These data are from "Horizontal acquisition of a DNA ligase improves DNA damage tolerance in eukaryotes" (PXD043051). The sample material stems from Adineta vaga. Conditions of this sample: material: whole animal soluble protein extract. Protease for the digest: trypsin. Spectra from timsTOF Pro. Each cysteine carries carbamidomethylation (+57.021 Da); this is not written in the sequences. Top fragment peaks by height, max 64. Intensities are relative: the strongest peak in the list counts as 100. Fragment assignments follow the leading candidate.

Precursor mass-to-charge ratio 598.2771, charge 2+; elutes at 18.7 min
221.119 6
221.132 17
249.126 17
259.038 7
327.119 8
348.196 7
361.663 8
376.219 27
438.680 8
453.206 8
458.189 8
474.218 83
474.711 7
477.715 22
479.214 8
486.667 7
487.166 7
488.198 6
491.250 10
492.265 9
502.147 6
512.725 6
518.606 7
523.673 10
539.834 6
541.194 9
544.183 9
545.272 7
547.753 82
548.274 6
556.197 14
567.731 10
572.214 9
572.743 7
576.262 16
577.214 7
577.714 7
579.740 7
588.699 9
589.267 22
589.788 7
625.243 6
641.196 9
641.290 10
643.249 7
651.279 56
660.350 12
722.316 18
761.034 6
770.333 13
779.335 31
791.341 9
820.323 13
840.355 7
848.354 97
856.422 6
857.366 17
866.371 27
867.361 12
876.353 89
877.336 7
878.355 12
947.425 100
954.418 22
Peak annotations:
376.219 y4
491.250 y5 +D
651.279 y6 +C
722.316 y7 +A
361.663 y7²⁺
779.335 y8 +G
848.354 y9 +S(-18.01)
947.425 y10 +V
474.218 y10²⁺
547.753 y11²⁺ +F
249.126 b2 +TF
348.196 b3 +V
545.272 b6 +S(-18.01)GA
820.323 b8 +CD
221.132 a2
589.267 precursor-H2O²⁺
Match: TFVS(-18.01)GACDASAK, probability 90%
Modifications: dehydration on S4; Monoisotopic mass: 1194.5339 Da; Precursor mass error: +4.8 ppm; Backbone bonds with an ion: 8 of 11; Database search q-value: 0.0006